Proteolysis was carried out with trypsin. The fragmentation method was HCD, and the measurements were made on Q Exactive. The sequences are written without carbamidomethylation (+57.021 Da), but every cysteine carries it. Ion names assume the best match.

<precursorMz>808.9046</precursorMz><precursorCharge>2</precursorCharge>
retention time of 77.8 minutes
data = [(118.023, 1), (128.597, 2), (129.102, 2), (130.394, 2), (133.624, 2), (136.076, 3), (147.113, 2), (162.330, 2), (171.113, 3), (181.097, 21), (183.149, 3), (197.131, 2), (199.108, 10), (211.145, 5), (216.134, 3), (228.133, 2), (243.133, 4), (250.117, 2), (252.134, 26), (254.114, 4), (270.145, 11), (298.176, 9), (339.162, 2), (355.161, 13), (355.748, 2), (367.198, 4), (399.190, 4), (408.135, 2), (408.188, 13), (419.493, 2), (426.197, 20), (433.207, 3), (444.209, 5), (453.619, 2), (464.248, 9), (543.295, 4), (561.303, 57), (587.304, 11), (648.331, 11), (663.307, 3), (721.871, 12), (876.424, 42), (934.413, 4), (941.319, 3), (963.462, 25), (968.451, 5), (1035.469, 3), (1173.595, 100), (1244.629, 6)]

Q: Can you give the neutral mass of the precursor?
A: The neutral mass is 1615.795 Da, from (m/z − 1.00728) × 2.

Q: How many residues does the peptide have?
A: Peptide length = 16 residues.

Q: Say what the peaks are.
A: [(147.11, "y1+"), (367.20, "y3+"), (464.25, "y4+"), (561.30, "y5+"), (648.33, "y6+"), (876.42, "y8+"), (963.46, "y9+"), (1173.60, "y11+"), (587.30, "y11++"), (1244.63, "y12+"), (721.87, "y14++"), (444.21, "b5+"), (129.10, "y1-H2O+"), (254.11, "b3-H2O+"), (355.16, "b4-H2O+"), (426.20, "b5-H2O+"), (171.11, "PT-CO internal"), (181.10, "PT-H2O internal"), (183.15, "PL-CO internal"), (199.11, "PT internal"), (211.15, "PL internal"), (252.13, "PPG internal"), (270.15, "PTA internal"), (298.18, "PLS internal"), (136.08, "immonium Y")]

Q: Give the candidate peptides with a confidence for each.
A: SSPTAPLSPMSPPGYK
Probability: 0.99

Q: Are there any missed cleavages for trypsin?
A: No site was missed.

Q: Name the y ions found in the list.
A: y1, y3, y4, y5, y6, y8, y9, y11, y12 and y14.

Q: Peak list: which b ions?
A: b5.

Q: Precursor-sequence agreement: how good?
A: +1.9 ppm, based on a calculated m/z of 808.9031.